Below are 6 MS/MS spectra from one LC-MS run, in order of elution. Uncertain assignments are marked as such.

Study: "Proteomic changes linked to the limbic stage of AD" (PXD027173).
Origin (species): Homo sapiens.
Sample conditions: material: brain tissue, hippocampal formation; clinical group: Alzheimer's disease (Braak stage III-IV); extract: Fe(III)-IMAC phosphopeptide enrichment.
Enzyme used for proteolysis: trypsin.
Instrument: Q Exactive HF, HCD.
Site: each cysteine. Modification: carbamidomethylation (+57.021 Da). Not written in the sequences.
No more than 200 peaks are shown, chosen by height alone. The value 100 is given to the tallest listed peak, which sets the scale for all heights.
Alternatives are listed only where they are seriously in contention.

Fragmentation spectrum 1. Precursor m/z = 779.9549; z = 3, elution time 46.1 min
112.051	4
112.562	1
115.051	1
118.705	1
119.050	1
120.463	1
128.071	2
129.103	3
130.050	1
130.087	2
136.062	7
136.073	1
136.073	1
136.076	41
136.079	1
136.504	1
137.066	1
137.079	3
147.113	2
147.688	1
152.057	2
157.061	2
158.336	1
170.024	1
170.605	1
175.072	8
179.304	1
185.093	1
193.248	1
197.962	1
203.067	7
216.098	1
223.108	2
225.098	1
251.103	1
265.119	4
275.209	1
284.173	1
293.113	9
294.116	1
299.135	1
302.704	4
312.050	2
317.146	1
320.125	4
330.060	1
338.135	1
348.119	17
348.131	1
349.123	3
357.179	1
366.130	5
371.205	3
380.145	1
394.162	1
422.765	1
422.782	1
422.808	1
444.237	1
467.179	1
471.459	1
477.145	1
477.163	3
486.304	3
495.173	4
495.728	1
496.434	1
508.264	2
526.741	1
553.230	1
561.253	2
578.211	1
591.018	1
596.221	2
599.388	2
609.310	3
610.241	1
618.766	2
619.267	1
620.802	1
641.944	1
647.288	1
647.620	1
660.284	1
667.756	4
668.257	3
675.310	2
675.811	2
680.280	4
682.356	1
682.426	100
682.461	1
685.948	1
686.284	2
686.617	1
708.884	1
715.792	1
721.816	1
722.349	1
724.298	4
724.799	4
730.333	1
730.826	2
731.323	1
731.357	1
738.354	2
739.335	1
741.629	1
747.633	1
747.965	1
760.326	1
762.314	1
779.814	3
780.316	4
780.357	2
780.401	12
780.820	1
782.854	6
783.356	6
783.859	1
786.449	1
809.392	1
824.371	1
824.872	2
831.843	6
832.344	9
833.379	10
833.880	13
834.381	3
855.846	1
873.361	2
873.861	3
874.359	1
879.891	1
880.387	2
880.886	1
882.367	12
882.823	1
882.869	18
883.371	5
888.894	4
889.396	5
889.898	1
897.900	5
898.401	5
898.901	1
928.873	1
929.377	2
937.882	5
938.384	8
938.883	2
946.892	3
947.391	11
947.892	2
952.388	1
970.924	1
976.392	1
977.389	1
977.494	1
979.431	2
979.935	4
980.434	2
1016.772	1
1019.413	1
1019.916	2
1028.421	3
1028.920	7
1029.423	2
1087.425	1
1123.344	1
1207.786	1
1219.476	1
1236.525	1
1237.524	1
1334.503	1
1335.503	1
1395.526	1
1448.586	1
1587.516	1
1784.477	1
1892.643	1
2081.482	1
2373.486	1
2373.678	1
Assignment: DS[Phospho]YETSQLDDQS[Phospho]AETHSHK
ID confidence: medium, 75%
Runners-up: DSYET[Phospho]SQLDDQS[Phospho]AETHSHK (very low, 20%)
Positional isomers that this scan does not fully resolve.
Protein: Osteopontin (SPP1, P10451)
Precursor neutral mass: 2336.843 Da
Fragment ions for the first candidate: y1-H2O 129.10, y1-NH3 130.09, Y immonium 136.08, y1 147.11, y2 284.17, internal TSQ-H2O 299.14, internal TSQ 317.15, b3-H3PO4 348.12, b3-H3PO4 isotope 349.12, internal QLD 357.18, y3 371.21, internal YET 394.16, b4-H3PO4 477.16, y4 508.26, y10-H3PO4++ 561.25, b5-H3PO4 578.21, y5 609.31, y10++ 610.24, y11-H3PO4++ 618.77, y11-H3PO4++ isotope 619.27, y11++ 667.76, y11++ isotope 668.26, y12-H3PO4++ 675.31, y12-H3PO4++ isotope 675.81, y17+++ 685.95, y17+++ isotope 686.28, y17+++ 2nd isotope 686.62, y12++ 724.30, y12++ isotope 724.80, y6 738.35, y13-H3PO4++ 739.34, y14-H3PO4++ 782.85, y14-H3PO4++ isotope 783.36, y14-H3PO4++ 2nd isotope 783.86, y7 809.39, y14++ 831.84, y14++ isotope 832.34, y15-H3PO4++ 833.38, y15-H3PO4++ isotope 833.88, y15-H3PO4++ 2nd isotope 834.38, y15-H2O++ 873.36, y15-NH3++ 873.86, y15-NH3++ isotope 874.36, y15++ 882.37, y15++ isotope 882.87, y15++ 2nd isotope 883.37, y16-H3PO4++ 897.90, y16-H3PO4++ isotope 898.40, y16-H3PO4++ 2nd isotope 898.90, y16-H2O++ 937.88, y16-NH3++ 938.38, y16-NH3++ isotope 938.88, y16++ 946.89, y8 976.39, y8 isotope 977.39, y17-H3PO4++ 979.43, y17-H3PO4++ isotope 979.94, y17-H3PO4++ 2nd isotope 980.43, y17-H2O++ 1019.41, y17-NH3++ 1019.92, y17++ 1028.42, y17++ isotope 1028.92, y17++ 2nd isotope 1029.42, y9-NH3 1087.43, y10 1219.48, y11-H3PO4 1236.53, y11-H3PO4 isotope 1237.52, y11 1334.50, y11 isotope 1335.50

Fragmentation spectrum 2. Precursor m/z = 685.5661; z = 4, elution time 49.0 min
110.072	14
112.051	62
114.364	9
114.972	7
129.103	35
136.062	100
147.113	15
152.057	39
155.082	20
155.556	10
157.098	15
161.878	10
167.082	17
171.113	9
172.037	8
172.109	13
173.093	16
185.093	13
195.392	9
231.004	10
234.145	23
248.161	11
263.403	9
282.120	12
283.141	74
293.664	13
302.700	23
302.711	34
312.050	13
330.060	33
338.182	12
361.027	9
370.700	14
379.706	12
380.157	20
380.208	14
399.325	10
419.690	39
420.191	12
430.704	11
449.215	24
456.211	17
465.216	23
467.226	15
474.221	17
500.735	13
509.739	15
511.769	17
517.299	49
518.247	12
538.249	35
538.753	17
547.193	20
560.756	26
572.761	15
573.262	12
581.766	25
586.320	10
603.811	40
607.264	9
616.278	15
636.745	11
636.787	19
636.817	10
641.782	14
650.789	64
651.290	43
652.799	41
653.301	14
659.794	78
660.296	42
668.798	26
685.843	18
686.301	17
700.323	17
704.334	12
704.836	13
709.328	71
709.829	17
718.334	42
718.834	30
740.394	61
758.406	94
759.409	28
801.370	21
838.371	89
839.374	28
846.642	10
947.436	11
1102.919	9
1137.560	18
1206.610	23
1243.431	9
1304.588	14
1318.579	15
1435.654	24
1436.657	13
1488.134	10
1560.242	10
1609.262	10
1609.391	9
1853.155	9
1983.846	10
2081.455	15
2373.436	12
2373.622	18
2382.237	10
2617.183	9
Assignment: GSHVHSGPTSAGSSSVPSPGQPGS[Phospho]PSVSK
ID confidence: high, 99%
Protein: Protein piccolo (PCLO, Q9Y6V0)
Precursor neutral mass: 2738.235 Da
Residues the ladder does not order: G1-H3, V4-H5, S6-T9, P17-S18, P19-Q21, P22-S24, P25-V27
Fragment ions: H immonium 110.07, y1-H2O 129.10, y1 147.11, internal GP 155.08, internal PS-CO 157.10, internal PS-H2O 167.08, internal PS 185.09, y2 234.15, b3 282.12, internal PGQ 283.14, y6-H3PO4++ 293.66, y8-H3PO4++ 370.70, y8++ 419.69, y8++ isotope 420.19, b9++ 430.70, b10-H2O++ 465.22, internal PSPGQ 467.23, b10++ 474.22, b11-H2O++ 500.74, b11++ 509.74, y11-H3PO4++ 511.77, y5 517.30, b5 518.25, b12++ 538.25, b12++ isotope 538.75, y11++ 560.76, b13-H2O++ 572.76, b13-H2O++ isotope 573.26, b13++ 581.77, y6-H3PO4 586.32, y13-H3PO4++ 603.81, b14-H2O++ 616.28, y13++ 652.80, y13++ isotope 653.30, b15-H2O++ 659.79, b15-H2O++ isotope 660.30, b15++ 668.80, b16-H2O++ 709.33, b16-H2O++ isotope 709.83, b16++ 718.33, b16++ isotope 718.83, y8-H3PO4 740.39, b18-H2O++ 801.37, y8 838.37, y8 isotope 839.37, b10 947.44, y13-H3PO4 1206.61, y13 1304.59, b15-H2O 1318.58, b16 1435.65, b16 isotope 1436.66

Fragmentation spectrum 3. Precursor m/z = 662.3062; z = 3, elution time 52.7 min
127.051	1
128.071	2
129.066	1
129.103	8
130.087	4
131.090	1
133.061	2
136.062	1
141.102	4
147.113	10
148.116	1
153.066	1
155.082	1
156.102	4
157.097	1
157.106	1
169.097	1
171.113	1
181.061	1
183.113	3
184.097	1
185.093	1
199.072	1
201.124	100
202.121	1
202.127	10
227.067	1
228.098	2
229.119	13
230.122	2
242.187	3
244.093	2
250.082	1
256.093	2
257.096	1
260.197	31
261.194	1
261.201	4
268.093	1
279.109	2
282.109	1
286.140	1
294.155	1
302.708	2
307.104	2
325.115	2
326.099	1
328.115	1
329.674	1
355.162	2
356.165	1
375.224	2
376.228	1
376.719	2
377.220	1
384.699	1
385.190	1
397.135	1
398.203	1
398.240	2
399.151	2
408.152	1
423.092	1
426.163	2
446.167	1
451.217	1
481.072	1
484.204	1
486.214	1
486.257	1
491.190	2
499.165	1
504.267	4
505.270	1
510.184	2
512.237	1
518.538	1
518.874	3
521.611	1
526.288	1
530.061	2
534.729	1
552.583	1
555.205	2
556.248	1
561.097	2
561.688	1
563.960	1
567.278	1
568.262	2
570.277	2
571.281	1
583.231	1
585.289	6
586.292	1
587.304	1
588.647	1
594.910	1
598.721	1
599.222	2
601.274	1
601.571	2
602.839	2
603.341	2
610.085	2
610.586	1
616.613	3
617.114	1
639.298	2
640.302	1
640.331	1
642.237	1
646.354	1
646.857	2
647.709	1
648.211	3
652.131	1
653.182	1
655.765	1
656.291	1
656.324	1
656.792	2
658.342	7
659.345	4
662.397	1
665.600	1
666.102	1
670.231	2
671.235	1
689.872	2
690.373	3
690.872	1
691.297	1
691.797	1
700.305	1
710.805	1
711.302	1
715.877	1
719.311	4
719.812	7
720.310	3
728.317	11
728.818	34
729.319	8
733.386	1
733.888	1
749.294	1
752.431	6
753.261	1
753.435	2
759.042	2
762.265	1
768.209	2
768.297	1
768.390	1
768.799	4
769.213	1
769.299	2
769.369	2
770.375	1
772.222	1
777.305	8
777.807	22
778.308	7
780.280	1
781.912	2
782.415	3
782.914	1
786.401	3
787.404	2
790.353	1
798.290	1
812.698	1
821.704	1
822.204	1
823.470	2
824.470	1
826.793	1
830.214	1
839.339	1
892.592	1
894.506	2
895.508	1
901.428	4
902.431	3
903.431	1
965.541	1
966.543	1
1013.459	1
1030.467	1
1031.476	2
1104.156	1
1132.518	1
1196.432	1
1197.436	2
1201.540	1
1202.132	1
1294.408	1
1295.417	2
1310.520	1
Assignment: [Gln->pyro-Glu]-QSS[Phospho]GPSSSPAAAAAPEKPGPK
ID confidence: low, 60%
Runners-up: [Gln->pyro-Glu]-QSSGPS[Phospho]SSPAAAAAPEKPGPK (very low, 10%); [Gln->pyro-Glu]-QS[Phospho]SGPSSSPAAAAAPEKPGPK (very low, 5%); [Gln->pyro-Glu]-QSSGPSS[Phospho]SPAAAAAPEKPGPK (very low, 5%)
Positional isomers that this scan does not fully resolve.
Protein: CAP-Gly domain-containing linker protein 2 (CLIP2, Q9UDT6)
Precursor neutral mass: 1983.897 Da
Fragment ions for the first candidate: y1-H2O 129.10, y1-NH3 130.09, y1-NH3 isotope 131.09, y1 147.11, y1 isotope 148.12, b2-H2O 181.06, b2 199.07, b3-H3PO4 268.09, b4-H3PO4 325.12, y7++ 376.72, y7++ isotope 377.22, y4 398.24, b4 423.09, y13++ 602.84, y13++ isotope 603.34, y14++ 646.35, y14++ isotope 646.86, y15++ 689.87, y15++ isotope 690.37, y15++ 2nd isotope 690.87, y16++ 733.39, y16++ isotope 733.89, y7 752.43, y7 isotope 753.44, y17++ 781.91, y8 823.47, y8 isotope 824.47, y9 894.51, y9 isotope 895.51, y10 965.54, y10 isotope 966.54

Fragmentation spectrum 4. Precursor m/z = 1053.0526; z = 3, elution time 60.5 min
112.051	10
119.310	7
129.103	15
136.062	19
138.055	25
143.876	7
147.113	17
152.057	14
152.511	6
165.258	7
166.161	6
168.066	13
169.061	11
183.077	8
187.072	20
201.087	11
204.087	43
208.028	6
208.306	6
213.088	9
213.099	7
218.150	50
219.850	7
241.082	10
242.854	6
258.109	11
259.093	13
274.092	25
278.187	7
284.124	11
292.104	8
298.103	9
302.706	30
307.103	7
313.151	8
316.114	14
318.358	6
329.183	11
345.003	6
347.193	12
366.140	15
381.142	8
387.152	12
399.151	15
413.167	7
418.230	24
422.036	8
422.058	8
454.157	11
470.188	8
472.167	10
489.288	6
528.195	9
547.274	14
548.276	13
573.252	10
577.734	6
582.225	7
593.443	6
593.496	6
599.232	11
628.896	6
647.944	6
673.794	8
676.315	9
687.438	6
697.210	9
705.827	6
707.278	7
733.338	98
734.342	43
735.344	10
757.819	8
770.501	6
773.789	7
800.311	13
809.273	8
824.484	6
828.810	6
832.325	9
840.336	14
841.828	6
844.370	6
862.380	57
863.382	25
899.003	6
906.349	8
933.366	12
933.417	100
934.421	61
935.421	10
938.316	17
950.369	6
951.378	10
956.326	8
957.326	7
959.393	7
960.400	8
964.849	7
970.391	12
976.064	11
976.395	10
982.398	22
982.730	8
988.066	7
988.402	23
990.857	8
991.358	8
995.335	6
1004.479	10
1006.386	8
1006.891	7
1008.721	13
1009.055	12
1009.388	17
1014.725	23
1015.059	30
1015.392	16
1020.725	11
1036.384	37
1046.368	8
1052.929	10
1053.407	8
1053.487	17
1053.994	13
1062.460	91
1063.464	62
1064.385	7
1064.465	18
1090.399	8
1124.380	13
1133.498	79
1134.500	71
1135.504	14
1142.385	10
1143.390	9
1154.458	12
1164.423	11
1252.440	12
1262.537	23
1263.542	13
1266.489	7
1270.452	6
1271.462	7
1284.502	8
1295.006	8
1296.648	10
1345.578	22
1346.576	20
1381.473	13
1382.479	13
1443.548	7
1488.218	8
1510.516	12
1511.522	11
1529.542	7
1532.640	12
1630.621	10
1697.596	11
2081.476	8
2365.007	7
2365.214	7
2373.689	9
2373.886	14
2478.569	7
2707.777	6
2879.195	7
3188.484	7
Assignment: EGSS[Phospho]EKEEGEQEEGET[Phospho]EAEAEGEEAEAK
ID confidence: low, 50%
Runners-up: EGS[Phospho]SEKEEGEQEEGET[Phospho]EAEAEGEEAEAK (low, 45%)
Positional isomers that this scan does not fully resolve.
Protein: Neurofilament medium polypeptide (NEFM, P07197)
Precursor neutral mass: 3156.136 Da
Fragment ions for the first candidate: y1-H2O 129.10, y1 147.11, b2-H2O 169.06, internal EA-H2O 183.08, b2 187.07, internal EA 201.09, y2 218.15, internal EE-H2O 241.08, internal EQ 258.11, internal EE 259.09, internal EEG-H2O 298.10, internal EEG 316.11, y3-H2O 329.18, y3 347.19, internal EQE 387.15, y4 418.23, b5-H3PO4 472.17, y5 547.27, y6 676.32, y7 733.34, y7 isotope 734.34, y7 2nd isotope 735.34, b7-H2O 809.27, y8-H2O 844.37, y8 862.38, y8 isotope 863.38, y9 933.42, y9 isotope 934.42, y9 2nd isotope 935.42, b8-H2O 938.32, b8 956.33, b8 isotope 957.33, y18-H3PO4++ 959.39, b9-H2O 995.34, y10 1062.46, y10 isotope 1063.46, y19-NH3++ 1064.39, y10 2nd isotope 1064.47, b10-H2O 1124.38, y11 1133.50, y11 isotope 1134.50, y11 2nd isotope 1135.50, b10 1142.39, b10 isotope 1143.39, b11-H2O 1252.44, y12 1262.54, y12 isotope 1263.54, b11 1270.45, b11 isotope 1271.46, y13-H3PO4 1345.58, y13-H3PO4 isotope 1346.58, b12-H2O 1381.47, b12-H2O isotope 1382.48, y13 1443.55, b13-H2O 1510.52, b13-H2O isotope 1511.52

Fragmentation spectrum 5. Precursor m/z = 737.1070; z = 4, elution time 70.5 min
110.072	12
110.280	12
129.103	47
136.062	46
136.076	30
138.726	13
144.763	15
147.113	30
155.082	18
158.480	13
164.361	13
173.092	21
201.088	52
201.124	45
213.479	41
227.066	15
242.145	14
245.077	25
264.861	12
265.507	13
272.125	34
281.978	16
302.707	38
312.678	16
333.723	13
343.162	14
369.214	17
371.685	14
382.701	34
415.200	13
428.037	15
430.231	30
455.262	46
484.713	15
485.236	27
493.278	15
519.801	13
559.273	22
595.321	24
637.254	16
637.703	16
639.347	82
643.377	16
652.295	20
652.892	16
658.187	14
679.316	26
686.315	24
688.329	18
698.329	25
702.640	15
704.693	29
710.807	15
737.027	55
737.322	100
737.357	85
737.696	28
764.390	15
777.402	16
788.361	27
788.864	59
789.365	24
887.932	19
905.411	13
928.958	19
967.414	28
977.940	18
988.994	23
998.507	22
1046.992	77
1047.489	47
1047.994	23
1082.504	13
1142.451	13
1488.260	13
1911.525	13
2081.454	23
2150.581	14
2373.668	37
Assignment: AEAAAAPTVAPGPAQPGHVSPTPATTS[Phospho]PGEK
ID confidence: low, 60%
Runners-up: AEAAAAPTVAPGPAQPGHVSPTPAT[Phospho]TSPGEK (very low, 10%); AEAAAAPTVAPGPAQPGHVSPTPATT[Phospho]SPGEK (very low, 10%); AEAAAAPTVAPGPAQPGHVS[Phospho]PTPATTSPGEK (very low, 5%)
Positional isomers that this scan does not fully resolve.
Protein: Numb-like protein (NUMBL, Q9Y6R0)
Precursor neutral mass: 2944.399 Da
Fragment ions for the first candidate: H immonium 110.07, y1-H2O 129.10, y1 147.11, a2 173.09, b2 201.09, b3 272.13, b4 343.16, internal APTV 369.21, y4 430.23, b6 485.24, y21+++ 698.33, b9-H2O 764.39, y9 967.41, y21++ 1046.99, y21++ isotope 1047.49, y21++ 2nd isotope 1047.99, y22++ 1082.50

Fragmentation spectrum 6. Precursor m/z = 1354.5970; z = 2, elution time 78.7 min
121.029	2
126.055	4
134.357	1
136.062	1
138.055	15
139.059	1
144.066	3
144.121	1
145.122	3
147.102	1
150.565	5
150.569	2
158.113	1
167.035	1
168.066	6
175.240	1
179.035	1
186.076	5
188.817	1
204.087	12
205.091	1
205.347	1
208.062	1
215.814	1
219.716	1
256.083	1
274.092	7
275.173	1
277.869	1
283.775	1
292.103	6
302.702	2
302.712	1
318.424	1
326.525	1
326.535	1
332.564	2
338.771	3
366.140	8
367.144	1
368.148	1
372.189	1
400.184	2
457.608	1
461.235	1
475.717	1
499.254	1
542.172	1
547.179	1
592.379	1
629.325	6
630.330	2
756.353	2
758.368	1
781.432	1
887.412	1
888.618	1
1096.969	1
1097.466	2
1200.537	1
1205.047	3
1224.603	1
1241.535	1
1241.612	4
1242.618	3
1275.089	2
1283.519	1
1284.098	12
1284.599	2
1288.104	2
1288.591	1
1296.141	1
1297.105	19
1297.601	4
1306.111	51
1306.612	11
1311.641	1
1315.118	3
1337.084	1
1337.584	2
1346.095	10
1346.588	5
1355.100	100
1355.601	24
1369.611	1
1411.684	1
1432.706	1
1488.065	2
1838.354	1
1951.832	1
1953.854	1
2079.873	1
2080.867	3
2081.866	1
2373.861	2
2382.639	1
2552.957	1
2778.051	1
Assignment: GQDVVQEWQETS[Phospho]PTREEPAGEQK
ID confidence: medium, 75%
Runners-up: GQDVVQEWQET[Phospho]SPTREEPAGEQK (very low, 15%)
Positional isomers that this scan does not fully resolve.
Protein: Microtubule-associated protein 1A (MAP1A, P78559)
Precursor neutral mass: 2707.179 Da
Fragment ions for the first candidate: y2 275.17, a4 372.19, b4 400.18, y4 461.24, b5 499.25, y6 629.33, y6 isotope 630.33, b7 756.35, y7 758.37, y8 887.41, y18-NH3++ 1096.97, y18-NH3++ isotope 1097.47, y11 1241.61, y11 isotope 1242.62, precursor-NH3++ 1346.10, precursor-NH3++ isotope 1346.59, b12-H3PO4 1369.61, y13-H3PO4 1411.68, b17 2079.87